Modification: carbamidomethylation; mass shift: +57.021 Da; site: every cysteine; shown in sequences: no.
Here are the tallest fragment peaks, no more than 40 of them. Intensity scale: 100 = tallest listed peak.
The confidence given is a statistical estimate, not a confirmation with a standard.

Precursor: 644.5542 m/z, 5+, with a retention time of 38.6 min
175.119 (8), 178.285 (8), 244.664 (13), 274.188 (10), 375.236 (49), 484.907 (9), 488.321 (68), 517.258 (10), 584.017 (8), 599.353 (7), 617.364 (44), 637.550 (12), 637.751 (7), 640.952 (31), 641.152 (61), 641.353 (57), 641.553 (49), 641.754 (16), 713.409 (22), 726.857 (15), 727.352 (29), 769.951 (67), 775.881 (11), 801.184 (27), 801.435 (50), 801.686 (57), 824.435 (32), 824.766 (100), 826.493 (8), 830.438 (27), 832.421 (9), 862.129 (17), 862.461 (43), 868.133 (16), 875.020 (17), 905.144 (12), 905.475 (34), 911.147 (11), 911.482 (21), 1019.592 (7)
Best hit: QPE[Methyl]VKEEKPEFDPILLRPVDDLELTVR
Estimated probability: 10%
Other contenders: QPEVKE[Methyl]EKPEFDPILLRPVDDLELTVR (confidence 10%); QPEVKEE[Methyl]KPEFDPILLRPVDDLELTVR (confidence 10%); QPEVKEEKPE[Methyl]FDPILLRPVDDLELTVR (confidence 10%); other (confidence 60%)
Observed mass: 3217.735 Da
Marked peaks (best match): 175.119 y1, 244.664 y4++, 274.188 y2, 375.236 y3, 488.321 y4, 599.353 y5-H2O, 617.364 y5, 640.952 precursor-H2O^5, 641.152 precursor-NH3^5, 641.353 precursor-NH3^5 M+1, 641.553 precursor-NH3^5 M+2, 641.754 precursor-NH3^5 M+3, 713.409 y12++, 726.857 b12-H2O++, 727.352 b12-NH3++, 769.951 y13++, 775.881 b13-NH3++, 826.493 y14++, 830.438 b21+++, 832.421 b14-NH3++, 868.133 b22+++, 875.020 y15++, 911.147 b23+++, 911.482 b23+++ M+1

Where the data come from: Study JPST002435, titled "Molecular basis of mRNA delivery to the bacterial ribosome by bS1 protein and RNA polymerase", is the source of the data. Organism of origin: Escherichia coli. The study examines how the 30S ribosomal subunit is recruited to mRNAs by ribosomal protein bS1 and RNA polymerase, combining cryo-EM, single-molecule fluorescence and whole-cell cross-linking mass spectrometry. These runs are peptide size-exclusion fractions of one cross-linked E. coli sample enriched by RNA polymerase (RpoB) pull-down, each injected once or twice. Sample details: fraction: peptide SEC fraction 5. Proteins were cut into peptides with trypsin. Peptides were fragmented with HCD and the spectra were recorded on Orbitrap Fusion Lumos.